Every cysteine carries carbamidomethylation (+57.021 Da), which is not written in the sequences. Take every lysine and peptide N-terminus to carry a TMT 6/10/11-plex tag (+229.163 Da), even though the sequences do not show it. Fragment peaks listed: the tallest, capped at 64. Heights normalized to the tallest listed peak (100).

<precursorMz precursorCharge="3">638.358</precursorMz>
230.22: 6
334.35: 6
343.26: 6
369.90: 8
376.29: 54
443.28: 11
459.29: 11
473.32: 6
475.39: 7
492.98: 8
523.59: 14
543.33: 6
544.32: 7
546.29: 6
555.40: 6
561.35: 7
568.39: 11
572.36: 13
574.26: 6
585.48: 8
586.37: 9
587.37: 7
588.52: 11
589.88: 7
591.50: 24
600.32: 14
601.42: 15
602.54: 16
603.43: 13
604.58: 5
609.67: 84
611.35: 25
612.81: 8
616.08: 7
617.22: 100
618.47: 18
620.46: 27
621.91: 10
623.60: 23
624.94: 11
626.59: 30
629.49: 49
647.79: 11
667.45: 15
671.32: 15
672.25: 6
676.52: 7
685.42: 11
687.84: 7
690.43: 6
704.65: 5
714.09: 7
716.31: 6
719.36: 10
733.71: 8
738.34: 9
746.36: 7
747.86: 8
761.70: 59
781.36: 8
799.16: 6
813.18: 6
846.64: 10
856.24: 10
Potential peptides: {"LPQVAM[Oxidation]ATGQVLFHR": "very likely"}
Mods: oxidation on M6 | Calculated monoisotopic mass: 1912.0556 Da | Explained intensity: 13% | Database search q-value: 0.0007 | From protein: Cyclin-L1 (CCNL1, Q9UK58) | Organism: Homo sapiens | Precursor neutral mass: 1912.052 Da | Order taken from the database: P2-Q3, M6-Q10, F13-R15
Interpreted peaks:
459.29,y3
230.22,y3(2+)
572.36,y4
588.52,y10(2+)
343.26,b1
568.39,b3
667.45,b4
738.34,b5
621.91,b10(2+)
555.40,y4-17
612.81,b10-18(2+)
671.32,y5 or b11(2+)

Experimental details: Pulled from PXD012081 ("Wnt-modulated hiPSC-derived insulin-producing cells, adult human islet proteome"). The biological source of the sample is Homo sapiens. Sample conditions: run type: fraction series; material: hiPSC-derived pancreatic endocrine cells and adult pancreatic islets (mixed in TMT pool); extract: basic pH reversed-phase peptide fraction. Proteins were proteolysed with trypsin. Spectra from Orbitrap Fusion, fragmentation method CID. MS2 resolution: low (0.5 m/z tolerance).